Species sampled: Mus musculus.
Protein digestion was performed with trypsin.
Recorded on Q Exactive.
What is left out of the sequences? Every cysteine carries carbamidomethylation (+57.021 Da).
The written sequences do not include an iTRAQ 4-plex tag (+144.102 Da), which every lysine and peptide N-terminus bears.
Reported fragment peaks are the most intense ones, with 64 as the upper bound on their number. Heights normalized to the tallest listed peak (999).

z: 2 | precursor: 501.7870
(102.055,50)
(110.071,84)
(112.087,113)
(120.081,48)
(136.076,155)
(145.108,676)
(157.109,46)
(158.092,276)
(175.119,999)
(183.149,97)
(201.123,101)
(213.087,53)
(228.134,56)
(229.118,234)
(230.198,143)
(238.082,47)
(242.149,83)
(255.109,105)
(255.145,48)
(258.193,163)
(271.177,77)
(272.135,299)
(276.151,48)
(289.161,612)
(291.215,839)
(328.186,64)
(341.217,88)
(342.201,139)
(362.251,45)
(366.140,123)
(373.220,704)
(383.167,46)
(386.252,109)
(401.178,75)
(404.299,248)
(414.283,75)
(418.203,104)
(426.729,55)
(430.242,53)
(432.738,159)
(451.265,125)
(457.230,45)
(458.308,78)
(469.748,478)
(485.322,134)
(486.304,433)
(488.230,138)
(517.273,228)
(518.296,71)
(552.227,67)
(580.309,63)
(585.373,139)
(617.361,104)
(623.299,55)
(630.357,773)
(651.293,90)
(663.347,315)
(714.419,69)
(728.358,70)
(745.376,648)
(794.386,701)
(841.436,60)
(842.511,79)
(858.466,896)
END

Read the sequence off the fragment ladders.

With m/z 501.7870 and charge 2+, the precursor has a neutral mass of 1001.559 Da.

The y ions, taken from the C-terminus, build up from water plus a proton (19.018):
y1 175.119: +156.101 = R
y2 289.161: +114.042 = N
y3 418.203: +129.042 = E
y4 517.273: +99.070 = V
y5 630.357: +113.084 = L/I
y6 745.376: +115.019 = D
Difference between MH+ and the last y ion: 257.19 = L/I with the terminal +144.10

Here is the b series, read from the N-terminus and starting from a proton (1.007):
b1 258.193: +257.186 = L/I with the terminal +144.10
b2 373.220: +115.027 = D
b3 486.304: +113.084 = L/I
b4 585.373: +99.069 = V
b5 714.419: +129.046 = E
Step from the last b ion to MH+ less water: 270.14 = a gap, perhaps N + R

Matched peptide: IDIVENR. Calculated mass: 1001.563 Da. The ladders do not distinguish L from I.

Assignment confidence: firm
Fragment annotation: 102.06 = E immonium, 112.09 = R-NH3 immonium, 145.11 = cleaved tag, 157.11 = y1-H2O+, 158.09 = y1-NH3+, 175.12 = y1+, 201.12 = internal DI-CO, 229.12 = internal DI, 230.20 = a1+, 258.19 = b1+, 272.14 = y2-NH3+, 289.16 = y2+, 328.19 = internal DIV, 342.20 = internal IVE, 373.22 = b2+, 401.18 = y3-NH3+, 418.20 = y3+, 457.23 = internal DIVE, 458.31 = a3+, 486.30 = b3+, 517.27 = y4+, 585.37 = b4+, 630.36 = y5+, 714.42 = b5+, 728.36 = y6-NH3+, 745.38 = y6+